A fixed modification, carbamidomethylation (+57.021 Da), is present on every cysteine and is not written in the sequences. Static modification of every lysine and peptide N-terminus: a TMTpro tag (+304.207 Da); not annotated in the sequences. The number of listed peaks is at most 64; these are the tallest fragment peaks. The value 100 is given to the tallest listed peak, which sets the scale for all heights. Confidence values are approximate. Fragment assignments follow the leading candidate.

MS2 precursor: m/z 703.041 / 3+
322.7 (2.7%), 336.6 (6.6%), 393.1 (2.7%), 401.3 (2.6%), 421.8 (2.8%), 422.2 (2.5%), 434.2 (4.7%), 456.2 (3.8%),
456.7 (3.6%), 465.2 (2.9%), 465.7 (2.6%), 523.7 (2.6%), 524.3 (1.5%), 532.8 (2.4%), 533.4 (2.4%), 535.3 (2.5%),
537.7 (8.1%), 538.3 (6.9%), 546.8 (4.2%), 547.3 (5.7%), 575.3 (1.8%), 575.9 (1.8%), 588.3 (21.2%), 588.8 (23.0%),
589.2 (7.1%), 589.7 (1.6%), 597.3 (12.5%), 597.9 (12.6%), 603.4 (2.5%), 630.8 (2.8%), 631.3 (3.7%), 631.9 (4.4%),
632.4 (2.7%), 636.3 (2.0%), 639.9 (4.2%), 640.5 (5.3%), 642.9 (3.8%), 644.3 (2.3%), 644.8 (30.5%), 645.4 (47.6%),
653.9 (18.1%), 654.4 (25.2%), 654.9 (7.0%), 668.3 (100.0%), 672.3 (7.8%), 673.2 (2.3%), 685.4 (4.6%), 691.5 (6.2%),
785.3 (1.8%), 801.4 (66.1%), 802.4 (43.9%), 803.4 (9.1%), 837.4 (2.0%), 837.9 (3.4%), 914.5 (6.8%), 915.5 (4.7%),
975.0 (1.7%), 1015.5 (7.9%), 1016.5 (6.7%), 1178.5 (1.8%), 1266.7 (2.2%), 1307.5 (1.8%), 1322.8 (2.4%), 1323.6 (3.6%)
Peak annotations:
mz,ion
603.4,y6
801.4,y8 +PT
401.3,y8++
914.5,y9 +L
1015.5,y10 +T
1178.5,y11 +Y
1322.8,y13 +GS
837.4,y16++ +THL
434.2,b1 +E
535.3,b2 +T
672.3,b3 +H
785.3,b4 +L
421.8,b5++ +G
465.2,b6++ +S
546.8,b7++ +Y
597.3,b8++ +T
653.9,b9++ +L
537.7,b7-H2O++
588.3,b8-H2O++
644.8,b9-H2O++
644.3,a3
673.2,b3 M+1
802.4,y8 M+1
915.5,y9 M+1
Possible identities:
1. ETHLGSYTLPTGSGNLR (99%)
Modified residues: only the fixed ones
Chemical formula: C85[13C]7H148N24[15N]2O30
Cleavages seen: 10 of 16
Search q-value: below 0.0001
Observed mass: 2106.101 Da

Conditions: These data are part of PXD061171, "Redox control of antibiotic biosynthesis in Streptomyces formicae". Species of origin: Streptomyces formicae. Recorded for this sample: material: whole-cell biomass; medium: SFM agar; time: 5 days growth. The proteins had been digested by trypsin. Note that the data were acquired on Orbitrap Eclipse with CID fragmentation. Fragment m/z values are accurate only to about 0.5.